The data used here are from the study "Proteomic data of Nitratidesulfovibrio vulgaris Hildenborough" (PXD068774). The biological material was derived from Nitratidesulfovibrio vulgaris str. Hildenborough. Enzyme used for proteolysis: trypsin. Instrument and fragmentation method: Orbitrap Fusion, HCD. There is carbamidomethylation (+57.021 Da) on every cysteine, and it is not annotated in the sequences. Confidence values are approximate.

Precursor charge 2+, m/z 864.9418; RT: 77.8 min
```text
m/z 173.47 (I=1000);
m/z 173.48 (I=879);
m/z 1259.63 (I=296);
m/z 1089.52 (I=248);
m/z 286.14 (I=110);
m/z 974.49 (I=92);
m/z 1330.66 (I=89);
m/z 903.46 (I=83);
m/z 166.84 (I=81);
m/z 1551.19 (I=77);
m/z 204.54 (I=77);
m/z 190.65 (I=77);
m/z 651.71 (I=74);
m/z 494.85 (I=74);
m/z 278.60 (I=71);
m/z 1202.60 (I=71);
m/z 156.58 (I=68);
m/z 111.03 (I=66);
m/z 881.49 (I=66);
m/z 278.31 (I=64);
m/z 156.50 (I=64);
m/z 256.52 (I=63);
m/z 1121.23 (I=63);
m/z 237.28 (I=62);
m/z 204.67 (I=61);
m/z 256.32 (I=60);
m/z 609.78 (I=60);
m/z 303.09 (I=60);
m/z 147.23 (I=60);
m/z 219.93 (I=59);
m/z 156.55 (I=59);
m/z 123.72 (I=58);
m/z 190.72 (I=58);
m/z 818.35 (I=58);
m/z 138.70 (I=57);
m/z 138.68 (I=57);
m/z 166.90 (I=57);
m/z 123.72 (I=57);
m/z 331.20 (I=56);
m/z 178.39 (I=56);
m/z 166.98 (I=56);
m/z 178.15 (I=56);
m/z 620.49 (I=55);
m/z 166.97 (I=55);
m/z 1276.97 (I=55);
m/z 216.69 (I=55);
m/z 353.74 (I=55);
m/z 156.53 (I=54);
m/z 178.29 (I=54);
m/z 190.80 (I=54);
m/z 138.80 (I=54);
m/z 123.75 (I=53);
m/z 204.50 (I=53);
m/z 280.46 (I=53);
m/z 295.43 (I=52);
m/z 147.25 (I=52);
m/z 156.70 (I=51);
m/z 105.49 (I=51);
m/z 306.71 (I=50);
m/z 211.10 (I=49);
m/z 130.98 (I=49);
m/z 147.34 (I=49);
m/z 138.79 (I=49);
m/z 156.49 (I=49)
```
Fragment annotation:
286.14  b3+
903.46  y9+
974.49  y10+
1089.52  y11+
1202.60  y12+
1259.63  y13+
1330.66  y14+
Peptide matches:
1) GVEIAGIDADSLDAVAGR (prob. 0.90)
Chemical formula: C72H121N21O28
Matched intensity: 16%
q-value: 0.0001
Species: Nitratidesulfovibrio vulgaris
Precursor neutral mass: 1727.869 Da
Order taken from the database: G1-E3, D10-R18